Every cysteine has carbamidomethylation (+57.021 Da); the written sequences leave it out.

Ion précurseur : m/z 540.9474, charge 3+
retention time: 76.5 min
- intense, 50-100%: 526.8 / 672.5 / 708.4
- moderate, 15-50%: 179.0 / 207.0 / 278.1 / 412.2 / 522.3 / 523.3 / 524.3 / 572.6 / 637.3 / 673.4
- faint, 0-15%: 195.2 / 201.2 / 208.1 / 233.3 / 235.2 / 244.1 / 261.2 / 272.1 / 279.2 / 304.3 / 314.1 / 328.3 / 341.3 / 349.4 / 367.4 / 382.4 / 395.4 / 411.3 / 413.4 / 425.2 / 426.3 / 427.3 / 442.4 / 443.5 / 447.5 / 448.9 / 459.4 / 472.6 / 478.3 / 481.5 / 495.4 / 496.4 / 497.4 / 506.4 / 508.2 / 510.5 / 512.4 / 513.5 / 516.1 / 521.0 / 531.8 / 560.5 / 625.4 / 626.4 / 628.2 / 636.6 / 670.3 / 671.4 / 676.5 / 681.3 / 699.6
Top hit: (+43.01)-YAAELHLVHWNPK [0.80]
Precursor neutral mass: 1619.820 Da
Annotation:
179.0 → a1
207.0 → b1
244.1 → y2
278.1 → b2
412.2 → b7-18^2
478.3 → b4
516.1 → y8^2
572.6 → y9^2
637.3 → y10^2
672.5 → y11^2
681.3 → y5
708.4 → y12^2

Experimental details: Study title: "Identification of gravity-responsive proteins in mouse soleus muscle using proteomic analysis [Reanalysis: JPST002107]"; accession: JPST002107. The sample material stems from Mus musculus. Protease: trypsin. The mass spectrometer used for acquisition was LTQ Orbitrap Elite. Fragment tolerance: 0.5 m/z.